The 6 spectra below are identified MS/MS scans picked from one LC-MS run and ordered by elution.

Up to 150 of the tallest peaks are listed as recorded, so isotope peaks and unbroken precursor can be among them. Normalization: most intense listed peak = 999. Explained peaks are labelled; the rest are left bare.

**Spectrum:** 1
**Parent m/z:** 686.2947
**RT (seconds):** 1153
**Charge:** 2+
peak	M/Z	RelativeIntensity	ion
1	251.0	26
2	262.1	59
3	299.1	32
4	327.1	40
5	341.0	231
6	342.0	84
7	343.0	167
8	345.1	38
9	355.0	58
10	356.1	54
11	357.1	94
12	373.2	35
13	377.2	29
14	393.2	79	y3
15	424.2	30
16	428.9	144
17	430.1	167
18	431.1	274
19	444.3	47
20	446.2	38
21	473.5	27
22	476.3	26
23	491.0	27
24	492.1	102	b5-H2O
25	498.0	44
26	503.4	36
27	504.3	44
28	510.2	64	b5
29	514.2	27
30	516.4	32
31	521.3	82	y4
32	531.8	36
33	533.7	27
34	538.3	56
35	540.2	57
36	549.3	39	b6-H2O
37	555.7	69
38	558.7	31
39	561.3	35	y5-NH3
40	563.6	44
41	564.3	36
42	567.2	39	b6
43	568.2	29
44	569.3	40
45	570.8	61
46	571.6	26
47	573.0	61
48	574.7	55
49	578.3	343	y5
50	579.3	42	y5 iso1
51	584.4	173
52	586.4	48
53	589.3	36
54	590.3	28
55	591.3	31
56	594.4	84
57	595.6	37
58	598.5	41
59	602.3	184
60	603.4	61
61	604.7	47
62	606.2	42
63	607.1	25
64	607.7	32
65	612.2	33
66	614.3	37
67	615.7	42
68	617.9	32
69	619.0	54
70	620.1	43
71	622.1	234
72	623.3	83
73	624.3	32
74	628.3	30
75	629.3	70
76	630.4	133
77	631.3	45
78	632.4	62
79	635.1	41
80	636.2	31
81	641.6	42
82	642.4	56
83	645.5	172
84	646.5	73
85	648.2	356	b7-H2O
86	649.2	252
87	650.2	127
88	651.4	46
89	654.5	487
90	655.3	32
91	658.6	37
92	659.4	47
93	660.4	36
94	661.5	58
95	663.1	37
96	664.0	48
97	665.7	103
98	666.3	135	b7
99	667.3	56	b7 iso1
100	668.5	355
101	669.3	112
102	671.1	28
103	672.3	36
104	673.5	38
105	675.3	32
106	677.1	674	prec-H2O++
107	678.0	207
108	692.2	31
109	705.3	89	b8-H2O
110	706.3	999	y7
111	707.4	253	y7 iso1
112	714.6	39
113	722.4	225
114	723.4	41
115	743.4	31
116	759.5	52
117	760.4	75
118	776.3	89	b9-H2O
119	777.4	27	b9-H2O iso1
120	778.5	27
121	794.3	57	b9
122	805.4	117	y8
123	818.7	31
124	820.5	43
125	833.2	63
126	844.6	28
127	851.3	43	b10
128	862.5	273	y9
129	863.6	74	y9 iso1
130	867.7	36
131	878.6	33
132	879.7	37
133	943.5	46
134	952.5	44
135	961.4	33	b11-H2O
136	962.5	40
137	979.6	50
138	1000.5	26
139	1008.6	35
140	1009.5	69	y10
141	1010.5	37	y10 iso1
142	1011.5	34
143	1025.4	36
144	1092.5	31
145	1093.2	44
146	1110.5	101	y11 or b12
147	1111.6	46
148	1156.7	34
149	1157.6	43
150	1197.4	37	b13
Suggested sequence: GGM[Oxidation]TM[Oxidation]GVGAGQMSR
Conf.: 99%
Residues the ladder does not order: G1-T4, G8-A9, M12-S13

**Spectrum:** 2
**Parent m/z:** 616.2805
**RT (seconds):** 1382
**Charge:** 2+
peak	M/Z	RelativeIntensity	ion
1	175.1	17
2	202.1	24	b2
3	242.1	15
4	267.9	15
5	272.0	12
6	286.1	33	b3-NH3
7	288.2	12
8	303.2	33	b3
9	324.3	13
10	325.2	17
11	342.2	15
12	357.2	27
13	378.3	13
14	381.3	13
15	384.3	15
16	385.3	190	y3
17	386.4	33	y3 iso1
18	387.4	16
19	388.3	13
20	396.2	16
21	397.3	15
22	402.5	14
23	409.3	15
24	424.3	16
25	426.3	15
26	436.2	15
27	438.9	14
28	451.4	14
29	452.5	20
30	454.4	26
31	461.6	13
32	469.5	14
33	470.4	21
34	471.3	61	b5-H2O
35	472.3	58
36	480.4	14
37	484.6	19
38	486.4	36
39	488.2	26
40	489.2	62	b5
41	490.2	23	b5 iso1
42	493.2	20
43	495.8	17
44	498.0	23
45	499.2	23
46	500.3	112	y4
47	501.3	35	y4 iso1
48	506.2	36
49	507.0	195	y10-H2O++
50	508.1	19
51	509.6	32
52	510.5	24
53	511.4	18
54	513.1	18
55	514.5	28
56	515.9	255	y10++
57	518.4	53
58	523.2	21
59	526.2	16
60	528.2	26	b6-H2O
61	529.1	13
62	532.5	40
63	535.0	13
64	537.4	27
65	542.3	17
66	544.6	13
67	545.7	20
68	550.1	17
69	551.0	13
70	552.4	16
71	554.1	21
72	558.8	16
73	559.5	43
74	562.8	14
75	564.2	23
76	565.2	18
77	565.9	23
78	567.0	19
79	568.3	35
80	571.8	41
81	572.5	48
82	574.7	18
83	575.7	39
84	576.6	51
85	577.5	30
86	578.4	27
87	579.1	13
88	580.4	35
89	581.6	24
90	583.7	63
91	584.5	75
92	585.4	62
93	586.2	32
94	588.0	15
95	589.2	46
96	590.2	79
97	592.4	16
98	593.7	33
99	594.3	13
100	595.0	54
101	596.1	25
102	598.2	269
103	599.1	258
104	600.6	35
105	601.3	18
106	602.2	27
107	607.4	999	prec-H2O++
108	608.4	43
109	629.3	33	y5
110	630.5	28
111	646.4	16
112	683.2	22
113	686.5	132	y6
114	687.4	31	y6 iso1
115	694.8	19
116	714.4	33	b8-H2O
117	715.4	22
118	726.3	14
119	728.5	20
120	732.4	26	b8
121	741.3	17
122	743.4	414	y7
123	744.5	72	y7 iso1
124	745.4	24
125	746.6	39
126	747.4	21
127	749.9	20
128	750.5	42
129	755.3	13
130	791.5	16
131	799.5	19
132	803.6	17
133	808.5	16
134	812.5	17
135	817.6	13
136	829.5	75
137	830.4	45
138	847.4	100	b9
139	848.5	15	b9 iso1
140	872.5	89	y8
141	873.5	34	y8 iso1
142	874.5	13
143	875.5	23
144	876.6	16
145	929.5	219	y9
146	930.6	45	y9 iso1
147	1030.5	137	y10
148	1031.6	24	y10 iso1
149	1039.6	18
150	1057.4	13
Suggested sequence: SNTGEGGEDPLR
Conf.: 99%
Residues the ladder does not order: S1-N2, P10-R12

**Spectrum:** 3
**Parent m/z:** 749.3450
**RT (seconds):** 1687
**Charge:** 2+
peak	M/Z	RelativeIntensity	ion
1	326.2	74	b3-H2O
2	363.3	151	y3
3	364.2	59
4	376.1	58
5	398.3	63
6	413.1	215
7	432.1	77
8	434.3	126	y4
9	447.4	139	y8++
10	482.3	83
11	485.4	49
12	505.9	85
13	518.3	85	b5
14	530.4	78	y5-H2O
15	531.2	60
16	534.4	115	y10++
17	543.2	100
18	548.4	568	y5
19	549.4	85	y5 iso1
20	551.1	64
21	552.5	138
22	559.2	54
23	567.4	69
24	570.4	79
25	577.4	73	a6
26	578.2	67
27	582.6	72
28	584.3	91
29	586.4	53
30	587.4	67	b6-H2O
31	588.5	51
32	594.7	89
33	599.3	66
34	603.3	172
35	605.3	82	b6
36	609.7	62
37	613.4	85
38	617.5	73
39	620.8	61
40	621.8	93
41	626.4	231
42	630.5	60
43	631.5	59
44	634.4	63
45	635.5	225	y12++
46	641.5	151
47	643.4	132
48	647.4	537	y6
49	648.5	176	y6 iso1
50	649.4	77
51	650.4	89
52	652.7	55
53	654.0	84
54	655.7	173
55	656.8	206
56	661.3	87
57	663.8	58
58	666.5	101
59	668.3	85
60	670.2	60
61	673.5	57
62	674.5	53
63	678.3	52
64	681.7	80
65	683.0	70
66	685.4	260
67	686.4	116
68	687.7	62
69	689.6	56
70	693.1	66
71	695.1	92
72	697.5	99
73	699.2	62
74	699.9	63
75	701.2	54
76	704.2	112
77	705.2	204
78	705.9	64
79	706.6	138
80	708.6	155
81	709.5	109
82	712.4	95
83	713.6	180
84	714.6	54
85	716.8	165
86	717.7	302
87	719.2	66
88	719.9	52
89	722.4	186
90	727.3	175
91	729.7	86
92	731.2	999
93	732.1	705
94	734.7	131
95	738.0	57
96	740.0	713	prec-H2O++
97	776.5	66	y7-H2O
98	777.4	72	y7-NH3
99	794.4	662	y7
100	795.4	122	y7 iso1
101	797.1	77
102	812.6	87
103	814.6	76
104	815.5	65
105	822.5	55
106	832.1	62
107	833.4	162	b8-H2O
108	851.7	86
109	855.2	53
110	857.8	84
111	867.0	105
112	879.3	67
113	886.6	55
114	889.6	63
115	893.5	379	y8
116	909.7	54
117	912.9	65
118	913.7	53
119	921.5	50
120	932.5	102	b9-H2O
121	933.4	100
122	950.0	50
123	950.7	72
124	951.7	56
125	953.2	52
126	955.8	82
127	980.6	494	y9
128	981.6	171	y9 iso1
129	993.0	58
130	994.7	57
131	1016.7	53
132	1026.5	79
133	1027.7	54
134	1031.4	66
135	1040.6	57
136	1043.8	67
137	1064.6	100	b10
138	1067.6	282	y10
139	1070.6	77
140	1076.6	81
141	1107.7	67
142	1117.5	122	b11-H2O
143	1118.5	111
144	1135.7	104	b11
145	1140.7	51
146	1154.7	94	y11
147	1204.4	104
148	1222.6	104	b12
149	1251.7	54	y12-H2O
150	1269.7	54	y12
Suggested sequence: EVDSSSVM[Oxidation]VNASTR
Conf.: 99%
Residues the ladder does not order: E1-V2, T13-R14

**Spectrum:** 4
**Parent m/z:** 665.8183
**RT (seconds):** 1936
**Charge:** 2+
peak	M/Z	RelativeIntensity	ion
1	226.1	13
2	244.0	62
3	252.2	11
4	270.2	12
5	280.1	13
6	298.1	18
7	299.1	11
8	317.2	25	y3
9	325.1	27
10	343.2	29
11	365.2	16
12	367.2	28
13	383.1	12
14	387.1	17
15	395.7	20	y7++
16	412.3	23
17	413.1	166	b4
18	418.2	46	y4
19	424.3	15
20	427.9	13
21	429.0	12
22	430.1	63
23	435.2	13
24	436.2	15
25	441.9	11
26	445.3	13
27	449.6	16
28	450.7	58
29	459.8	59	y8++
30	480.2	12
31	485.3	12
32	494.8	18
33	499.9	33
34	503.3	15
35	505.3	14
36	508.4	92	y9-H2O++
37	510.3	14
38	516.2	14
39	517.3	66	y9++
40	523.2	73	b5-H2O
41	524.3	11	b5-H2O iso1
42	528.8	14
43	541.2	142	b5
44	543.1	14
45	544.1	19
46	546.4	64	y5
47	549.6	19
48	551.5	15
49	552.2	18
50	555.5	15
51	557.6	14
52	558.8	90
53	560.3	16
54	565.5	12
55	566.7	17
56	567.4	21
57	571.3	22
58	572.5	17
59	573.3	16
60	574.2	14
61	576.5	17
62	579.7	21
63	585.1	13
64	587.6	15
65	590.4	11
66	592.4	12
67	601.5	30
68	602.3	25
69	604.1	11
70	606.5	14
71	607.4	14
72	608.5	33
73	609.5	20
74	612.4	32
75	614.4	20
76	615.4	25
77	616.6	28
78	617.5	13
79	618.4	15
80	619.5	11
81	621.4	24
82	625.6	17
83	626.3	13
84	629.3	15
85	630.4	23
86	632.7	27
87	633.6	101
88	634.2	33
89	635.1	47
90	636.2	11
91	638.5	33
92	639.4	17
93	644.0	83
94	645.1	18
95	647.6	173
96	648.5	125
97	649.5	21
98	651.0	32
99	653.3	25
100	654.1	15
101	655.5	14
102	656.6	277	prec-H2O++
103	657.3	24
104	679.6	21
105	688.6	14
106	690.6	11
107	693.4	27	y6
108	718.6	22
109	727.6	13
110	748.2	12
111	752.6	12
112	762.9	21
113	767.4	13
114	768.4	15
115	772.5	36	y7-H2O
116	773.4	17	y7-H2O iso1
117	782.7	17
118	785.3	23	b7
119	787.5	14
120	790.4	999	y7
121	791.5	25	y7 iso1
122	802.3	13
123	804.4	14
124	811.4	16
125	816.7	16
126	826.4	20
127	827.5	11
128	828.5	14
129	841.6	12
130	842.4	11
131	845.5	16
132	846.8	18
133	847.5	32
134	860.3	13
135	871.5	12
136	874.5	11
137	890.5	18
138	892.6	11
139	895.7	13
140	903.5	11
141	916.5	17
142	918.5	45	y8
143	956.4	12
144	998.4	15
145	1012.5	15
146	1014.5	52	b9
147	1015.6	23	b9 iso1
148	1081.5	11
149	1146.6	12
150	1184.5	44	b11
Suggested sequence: [Gln->pyro-Glu]-QSVDQPM[Oxidation]QTGLK
Conf.: 99%
Residues the ladder does not order: Q1-V3, G10-L11

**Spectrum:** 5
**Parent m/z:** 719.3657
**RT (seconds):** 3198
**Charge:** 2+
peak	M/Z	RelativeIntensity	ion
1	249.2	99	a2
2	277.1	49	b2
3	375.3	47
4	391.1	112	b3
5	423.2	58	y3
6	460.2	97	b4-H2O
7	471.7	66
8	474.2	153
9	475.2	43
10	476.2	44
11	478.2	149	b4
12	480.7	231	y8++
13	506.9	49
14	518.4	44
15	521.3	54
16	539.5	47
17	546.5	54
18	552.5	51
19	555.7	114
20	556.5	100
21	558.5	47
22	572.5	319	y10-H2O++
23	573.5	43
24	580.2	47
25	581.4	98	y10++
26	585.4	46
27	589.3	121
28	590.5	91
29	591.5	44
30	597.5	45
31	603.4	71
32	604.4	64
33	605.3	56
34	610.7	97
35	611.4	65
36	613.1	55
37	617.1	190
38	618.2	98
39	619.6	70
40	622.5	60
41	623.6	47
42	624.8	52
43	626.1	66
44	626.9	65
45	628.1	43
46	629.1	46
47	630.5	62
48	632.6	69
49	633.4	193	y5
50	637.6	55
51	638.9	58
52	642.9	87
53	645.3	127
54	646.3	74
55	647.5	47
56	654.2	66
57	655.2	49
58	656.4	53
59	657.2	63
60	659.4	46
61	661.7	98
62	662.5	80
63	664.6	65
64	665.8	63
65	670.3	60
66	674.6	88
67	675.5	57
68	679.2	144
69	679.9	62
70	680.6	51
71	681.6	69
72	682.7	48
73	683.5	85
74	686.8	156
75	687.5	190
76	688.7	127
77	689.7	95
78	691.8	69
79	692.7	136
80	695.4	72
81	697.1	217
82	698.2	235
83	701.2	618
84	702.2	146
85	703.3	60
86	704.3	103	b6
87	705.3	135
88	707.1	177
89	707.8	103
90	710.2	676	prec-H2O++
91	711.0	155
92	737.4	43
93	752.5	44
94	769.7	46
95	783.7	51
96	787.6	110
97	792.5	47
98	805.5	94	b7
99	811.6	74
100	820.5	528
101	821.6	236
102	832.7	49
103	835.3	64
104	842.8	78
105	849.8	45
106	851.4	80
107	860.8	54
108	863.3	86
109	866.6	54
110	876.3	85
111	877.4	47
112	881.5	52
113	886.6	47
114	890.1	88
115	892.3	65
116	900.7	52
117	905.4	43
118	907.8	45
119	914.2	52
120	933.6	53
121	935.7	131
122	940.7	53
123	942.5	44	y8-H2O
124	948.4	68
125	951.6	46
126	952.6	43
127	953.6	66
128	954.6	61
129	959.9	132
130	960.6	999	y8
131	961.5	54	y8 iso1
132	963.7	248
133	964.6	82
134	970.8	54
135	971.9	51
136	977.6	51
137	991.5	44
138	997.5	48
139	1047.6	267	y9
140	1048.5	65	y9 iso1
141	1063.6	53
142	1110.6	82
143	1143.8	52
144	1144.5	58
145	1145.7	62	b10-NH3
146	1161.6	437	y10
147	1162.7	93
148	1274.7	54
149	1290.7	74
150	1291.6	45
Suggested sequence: YLNSPETPLFEK
Conf.: 99%
Residues the ladder does not order: Y1-L2, P5-E6, P8-L9, F10-K12

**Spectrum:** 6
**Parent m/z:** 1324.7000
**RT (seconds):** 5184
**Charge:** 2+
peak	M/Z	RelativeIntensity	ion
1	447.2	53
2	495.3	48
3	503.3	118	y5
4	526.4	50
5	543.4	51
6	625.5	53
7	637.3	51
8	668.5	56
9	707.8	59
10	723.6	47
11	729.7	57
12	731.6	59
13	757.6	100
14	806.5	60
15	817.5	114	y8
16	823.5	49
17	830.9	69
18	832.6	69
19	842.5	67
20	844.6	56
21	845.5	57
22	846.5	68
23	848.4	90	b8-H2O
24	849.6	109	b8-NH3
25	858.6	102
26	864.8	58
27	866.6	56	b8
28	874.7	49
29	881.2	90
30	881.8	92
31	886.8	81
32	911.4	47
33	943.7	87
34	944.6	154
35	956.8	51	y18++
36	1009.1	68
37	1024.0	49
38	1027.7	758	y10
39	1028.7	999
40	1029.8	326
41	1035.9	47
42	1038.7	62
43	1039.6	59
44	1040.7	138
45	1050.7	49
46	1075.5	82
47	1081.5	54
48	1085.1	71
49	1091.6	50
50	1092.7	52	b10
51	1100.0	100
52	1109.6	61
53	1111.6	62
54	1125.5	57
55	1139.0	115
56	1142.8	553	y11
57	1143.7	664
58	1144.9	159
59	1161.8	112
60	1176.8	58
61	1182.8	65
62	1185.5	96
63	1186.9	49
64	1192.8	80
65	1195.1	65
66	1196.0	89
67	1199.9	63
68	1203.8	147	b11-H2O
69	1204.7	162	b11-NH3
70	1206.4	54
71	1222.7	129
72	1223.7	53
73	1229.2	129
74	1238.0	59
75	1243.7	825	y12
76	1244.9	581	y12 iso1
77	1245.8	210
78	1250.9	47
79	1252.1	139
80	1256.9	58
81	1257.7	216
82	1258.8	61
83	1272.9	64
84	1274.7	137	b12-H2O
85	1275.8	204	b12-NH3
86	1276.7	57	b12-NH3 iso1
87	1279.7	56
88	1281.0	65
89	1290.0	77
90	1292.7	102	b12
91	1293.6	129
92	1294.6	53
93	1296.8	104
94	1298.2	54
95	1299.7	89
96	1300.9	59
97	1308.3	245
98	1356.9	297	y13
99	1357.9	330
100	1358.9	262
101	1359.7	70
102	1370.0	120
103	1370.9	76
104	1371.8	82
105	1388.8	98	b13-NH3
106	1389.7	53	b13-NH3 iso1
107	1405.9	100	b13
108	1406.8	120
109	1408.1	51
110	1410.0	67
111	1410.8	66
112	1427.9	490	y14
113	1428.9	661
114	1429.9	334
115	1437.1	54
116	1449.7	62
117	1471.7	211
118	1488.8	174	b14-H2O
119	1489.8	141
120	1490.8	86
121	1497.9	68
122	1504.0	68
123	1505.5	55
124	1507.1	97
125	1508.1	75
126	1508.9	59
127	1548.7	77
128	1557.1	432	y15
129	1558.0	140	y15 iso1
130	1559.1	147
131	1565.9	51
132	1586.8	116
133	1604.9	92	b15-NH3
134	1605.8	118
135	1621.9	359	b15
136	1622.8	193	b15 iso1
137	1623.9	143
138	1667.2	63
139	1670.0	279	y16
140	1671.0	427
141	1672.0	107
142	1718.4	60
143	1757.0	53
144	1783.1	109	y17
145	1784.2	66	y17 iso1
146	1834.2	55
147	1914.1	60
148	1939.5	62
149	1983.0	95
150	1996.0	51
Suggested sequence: SFTISSNEILEALTDPLNSIVSAVK
Conf.: 90%
Residues the ladder does not order: S1-N7, P16-L17, N18-I20, V21-K25

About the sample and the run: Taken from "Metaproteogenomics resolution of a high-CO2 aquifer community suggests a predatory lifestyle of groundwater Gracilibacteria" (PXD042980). Sample details: organism: groundwater microbial community; material: filtered groundwater biomass; setting: high-CO2 cold-water geyser groundwater; extract: SDS protein extract, in-gel tryptic digest. Digest: trypsin. These are CID spectra acquired on LTQ Orbitrap Elite. Fragments were measured at unit resolution, so match them within 0.5 m/z.